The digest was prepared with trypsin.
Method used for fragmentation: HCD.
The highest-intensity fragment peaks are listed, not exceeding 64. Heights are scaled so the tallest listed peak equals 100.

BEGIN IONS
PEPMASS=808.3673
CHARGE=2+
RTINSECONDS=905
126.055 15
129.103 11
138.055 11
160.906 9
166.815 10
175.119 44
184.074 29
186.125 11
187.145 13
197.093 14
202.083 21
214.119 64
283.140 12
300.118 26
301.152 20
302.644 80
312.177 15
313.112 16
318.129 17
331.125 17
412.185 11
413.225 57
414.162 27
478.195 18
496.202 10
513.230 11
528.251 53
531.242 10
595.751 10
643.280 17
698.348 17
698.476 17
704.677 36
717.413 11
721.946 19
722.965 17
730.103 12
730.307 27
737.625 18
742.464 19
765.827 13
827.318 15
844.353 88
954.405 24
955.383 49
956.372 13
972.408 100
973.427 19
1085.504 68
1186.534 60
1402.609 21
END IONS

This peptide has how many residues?
14 amino acid residues.

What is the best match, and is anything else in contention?
VNSETIQNSDDTHR, probability 0.99

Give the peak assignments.
972.408 -> y8; 844.353 -> y7; 1085.504 -> y9; 214.119 -> b2; 1186.534 -> y10; 413.225 -> y3; 528.251 -> y4; 955.383 -> y8-17; 175.119 -> y1; 730.307 -> y6; 414.162 -> y7-17^2; 300.118 -> int(SET-18); 954.405 -> y8-18; 202.083 -> int(NS); 1402.609 -> y12; 301.152 -> b3; 478.195 -> y8-17^2; 643.280 -> y5; 318.129 -> int(SET); 331.125 -> int(NSE); 313.112 -> int(NSE-18); 827.318 -> y7-17; 312.177 -> y2; 197.093 -> b2-17; 283.140 -> b3-18; 513.230 -> b5-18; 412.185 -> b4-18; 186.125 -> a2; 531.242 -> b5